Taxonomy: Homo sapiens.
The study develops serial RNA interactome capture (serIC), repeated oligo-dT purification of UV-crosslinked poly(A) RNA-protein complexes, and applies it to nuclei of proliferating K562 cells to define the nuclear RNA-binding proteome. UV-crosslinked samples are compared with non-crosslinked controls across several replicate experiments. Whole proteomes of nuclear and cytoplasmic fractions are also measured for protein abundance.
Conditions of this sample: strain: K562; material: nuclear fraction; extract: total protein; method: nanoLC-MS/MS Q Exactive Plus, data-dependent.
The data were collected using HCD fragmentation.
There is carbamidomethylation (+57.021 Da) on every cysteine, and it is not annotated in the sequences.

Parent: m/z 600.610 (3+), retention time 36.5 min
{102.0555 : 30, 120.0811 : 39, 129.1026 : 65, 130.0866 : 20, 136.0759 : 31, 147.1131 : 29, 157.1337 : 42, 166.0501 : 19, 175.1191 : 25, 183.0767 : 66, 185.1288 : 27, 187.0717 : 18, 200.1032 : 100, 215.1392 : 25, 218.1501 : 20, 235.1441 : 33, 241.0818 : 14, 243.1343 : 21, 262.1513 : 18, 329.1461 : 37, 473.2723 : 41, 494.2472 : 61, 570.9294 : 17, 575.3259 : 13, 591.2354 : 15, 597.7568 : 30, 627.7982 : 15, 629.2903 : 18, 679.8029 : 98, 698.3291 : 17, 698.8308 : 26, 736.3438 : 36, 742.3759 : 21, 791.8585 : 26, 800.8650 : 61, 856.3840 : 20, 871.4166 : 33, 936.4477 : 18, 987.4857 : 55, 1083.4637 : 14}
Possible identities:
* AQEIFQDNHEDGPTAK (high, 90%)
Modifications: none | Protein match: X-ray repair cross-complementing protein 5 (XRCC5, P13010) | Neutral mass: 1798.808 Da | Stretches of unproven order: A1-Q2, F5-D11, G12-T14
Ions assigned: b2 at 200.1032; y12^2+ at 679.8029; b2-NH3 at 183.0767; y1-H2O at 129.1026; y14^2+ at 800.8650; y5 at 473.2723; imm. F at 120.0811; b3 at 329.1461; y13^2+ at 736.3438; b10-H2O^2+ at 597.7568; imm. E at 102.0555; y1 at 147.1131; y14-H2O^2+ at 791.8585; internal EI-CO at 215.1392; internal EI at 243.1343; y1-NH3 at 130.0866; y2 at 218.1501; y15-NH3^2+ at 856.3840